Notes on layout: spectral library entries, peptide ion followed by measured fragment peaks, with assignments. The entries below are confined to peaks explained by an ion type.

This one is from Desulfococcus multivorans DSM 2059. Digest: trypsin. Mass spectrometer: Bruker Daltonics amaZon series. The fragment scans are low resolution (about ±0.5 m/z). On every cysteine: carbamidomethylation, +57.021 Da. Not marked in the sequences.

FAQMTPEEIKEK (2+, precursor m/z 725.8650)
517.36 25 y4
579.29 26 b5
646.51 26 y5
805.44 24 b7
872.51 100 y7
873.45 64 y7 M+1
Confidence: almost certain, 99%

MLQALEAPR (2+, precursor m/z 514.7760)
245.01 16 b2
272.05 66 y2
325.21 5 y3-H2O
343.15 85 y3
373.08 14 b3
392.70 28 y7++
427.15 3 b4-NH3
444.25 21 b4
472.24 100 y4
505.80 63 parent-H2O++
557.28 67 b5
585.31 54 y5
656.37 42 y6
669.22 3 b6-NH3
686.40 56 b6
757.43 40 b7
784.39 27 y7
Confidence: almost certain, 99%

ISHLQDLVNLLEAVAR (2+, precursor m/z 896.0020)
246.01 35 y2
345.09 34 y3
416.16 16 y4
451.04 19 b4
545.31 10 y5
579.26 22 b5
658.32 10 y6
694.39 20 b6
795.88 100 y14++
807.42 11 b7
868.41 22 y8-NH3
885.49 44 y8
886.71 99 parent-H2O++
906.52 27 b8
984.53 17 y9
1212.68 16 y11
1213.65 14 y11 M+1
1340.91 11 y12
Confidence: almost certain, 99%

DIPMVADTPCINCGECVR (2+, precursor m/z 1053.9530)
434.11 8 y3
538.21 3 b5-H2O
556.22 14 b5
620.31 8 y5
724.42 5 b7-H2O
742.36 8 b7
780.35 6 y6
825.56 17 b8-H2O
843.43 63 b8
894.31 21 y7
939.94 75 y16++
996.63 4 y17++
1007.48 15 y8
1045.33 100 parent-H2O++
1213.53 21 b11
1264.57 63 y10
1365.63 37 y11
1480.54 4 y12
1534.56 3 y13-NH3
1551.56 14 y13
1833.81 3 b16
1878.81 3 y16
1932.73 15 b17
Confidence: almost certain, 99%